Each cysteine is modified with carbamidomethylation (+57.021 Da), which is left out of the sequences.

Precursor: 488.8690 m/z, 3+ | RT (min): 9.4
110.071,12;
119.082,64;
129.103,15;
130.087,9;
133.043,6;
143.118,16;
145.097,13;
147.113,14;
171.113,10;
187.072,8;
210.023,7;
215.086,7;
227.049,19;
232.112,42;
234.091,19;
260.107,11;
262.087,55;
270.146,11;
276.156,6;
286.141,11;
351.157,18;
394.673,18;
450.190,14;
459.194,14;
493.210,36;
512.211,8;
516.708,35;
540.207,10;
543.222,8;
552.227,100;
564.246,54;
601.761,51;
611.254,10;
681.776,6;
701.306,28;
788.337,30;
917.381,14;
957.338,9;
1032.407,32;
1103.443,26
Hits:
* TCVADESHAGCEK isolated at M+1, 90%
Modified residues: only the fixed ones
Intensity explained: 82%
Bond coverage: 11 of 12
Residues the ladder does not order: G10-C11
Peak labels:
- 110.071: H immonium
- 129.103: y(1)-H2O
- 130.087: y(1)-NH3
- 133.043: C(cam) immonium
- 143.118: int. VA-CO
- 147.113: y(1)
- 171.113: int. VA
- 187.072: int. AD
- 232.112: int. CV-CO
- 234.091: a(2)
- 260.107: int. CV
- 262.087: b(2)
- 276.156: y(2)
- 286.141: int. VAD
- 351.157: y(6)^2
- 394.673: y(7)^2
- 450.190: y(8)-H2O^2
- 459.194: y(8)^2
- 493.210: y(4)
- 516.708: y(9)^2
- 543.222: y(10)-H2O^2
- 552.227: y(10)^2
- 564.246: y(5)
- 601.761: y(11)^2
- 681.776: y(12)^2
- 701.306: y(6)
- 788.337: y(7)
- 917.381: y(8)
- 1032.407: y(9)
- 1103.443: y(10)

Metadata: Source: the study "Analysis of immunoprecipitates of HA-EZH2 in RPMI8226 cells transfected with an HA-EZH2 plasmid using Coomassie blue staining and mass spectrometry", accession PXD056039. The sample was obtained from Homo sapiens. Conditions of this sample: strain: RPMI8226; material: myeloma cell line immunoprecipitate; genotype: transfected with HA-EZH2 plasmid; treatment: anti-HA immunoprecipitation (bait HA-EZH2); extract: anti-HA immunoprecipitate, SDS-PAGE gel band, trypsin digest. Proteolysis: trypsin. Instrument: LTQ Orbitrap, HCD.